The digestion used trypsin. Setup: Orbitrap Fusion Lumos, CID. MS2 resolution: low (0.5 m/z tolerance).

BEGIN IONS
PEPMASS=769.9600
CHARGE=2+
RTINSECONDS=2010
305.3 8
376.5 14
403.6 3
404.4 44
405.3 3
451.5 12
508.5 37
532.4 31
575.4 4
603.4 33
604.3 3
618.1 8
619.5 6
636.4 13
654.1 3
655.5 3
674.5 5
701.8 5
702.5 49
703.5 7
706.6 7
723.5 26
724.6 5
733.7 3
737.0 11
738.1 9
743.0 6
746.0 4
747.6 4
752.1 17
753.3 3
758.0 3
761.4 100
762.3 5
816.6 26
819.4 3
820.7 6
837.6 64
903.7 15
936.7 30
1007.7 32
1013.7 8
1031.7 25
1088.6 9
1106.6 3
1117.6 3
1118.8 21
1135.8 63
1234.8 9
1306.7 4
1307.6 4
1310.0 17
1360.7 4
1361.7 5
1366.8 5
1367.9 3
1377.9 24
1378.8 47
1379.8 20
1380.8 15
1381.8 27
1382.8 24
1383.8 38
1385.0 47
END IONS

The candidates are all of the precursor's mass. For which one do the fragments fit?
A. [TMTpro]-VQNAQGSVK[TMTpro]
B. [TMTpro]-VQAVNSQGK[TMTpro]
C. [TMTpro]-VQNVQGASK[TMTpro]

Option B, [TMTpro]-VQAVNSQGK[TMTpro].

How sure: almost certain
Marked peaks:
451.5 → y1
508.5 → y2
636.4 → y3
723.5 → y4
837.6 → y5
936.7 → y6
1007.7 → y7
1135.8 → y8
404.4 → b1
532.4 → b2
603.4 → b3
702.5 → b4
816.6 → b5
903.7 → b6
1031.7 → b7
1088.6 → b8
619.5 → y3-NH3
1118.8 → y8-NH3
1013.7 → b7-H2O
376.5 → a1
575.4 → a3
674.5 → a4
761.4 → precursor-H2O^2
405.3 → b1 isotope
604.3 → b3 isotope
703.5 → b4 isotope
724.6 → y4 isotope